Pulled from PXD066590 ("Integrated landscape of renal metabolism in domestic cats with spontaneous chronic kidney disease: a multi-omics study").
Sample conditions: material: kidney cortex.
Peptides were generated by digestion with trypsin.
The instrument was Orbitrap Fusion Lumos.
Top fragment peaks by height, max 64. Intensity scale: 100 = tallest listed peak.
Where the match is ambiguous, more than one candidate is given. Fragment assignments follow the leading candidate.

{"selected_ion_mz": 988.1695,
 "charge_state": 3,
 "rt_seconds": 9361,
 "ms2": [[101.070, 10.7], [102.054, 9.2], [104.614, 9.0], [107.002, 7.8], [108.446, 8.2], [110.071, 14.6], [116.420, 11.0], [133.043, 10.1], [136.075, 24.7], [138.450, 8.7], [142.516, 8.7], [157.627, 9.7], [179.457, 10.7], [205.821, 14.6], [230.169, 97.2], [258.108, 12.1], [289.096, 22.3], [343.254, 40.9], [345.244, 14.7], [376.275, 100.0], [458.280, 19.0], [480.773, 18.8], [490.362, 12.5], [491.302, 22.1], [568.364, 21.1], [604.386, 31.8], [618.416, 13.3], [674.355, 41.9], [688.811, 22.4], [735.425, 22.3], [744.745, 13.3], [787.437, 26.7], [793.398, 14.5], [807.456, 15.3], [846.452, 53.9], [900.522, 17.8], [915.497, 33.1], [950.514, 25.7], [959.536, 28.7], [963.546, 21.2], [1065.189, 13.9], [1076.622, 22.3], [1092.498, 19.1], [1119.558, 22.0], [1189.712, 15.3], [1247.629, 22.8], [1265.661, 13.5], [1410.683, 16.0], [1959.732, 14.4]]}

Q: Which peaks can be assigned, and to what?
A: 376.28 y1, 491.30 y2, 604.39 y3, 735.43 y4, 950.51 y6, 1265.66 y9, 343.25 b1, 568.36 b3, 846.45 b5, 959.54 b6, 1119.56 b7, 1247.63 b8, 1410.68 b9, 289.10 internal-C[+57.0215]Q, 101.07 immonium Q, 133.04 immonium C(cam), 136.08 immonium Y, 230.17 whole tag

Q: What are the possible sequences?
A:
1. [+229.1629]-LPQYDLC[+57.0215]QYVTSSDLSQMLDK[+229.1629] | 0.99

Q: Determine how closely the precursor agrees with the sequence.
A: That is an error of -0.1 ppm, since the calculated m/z is 988.1696.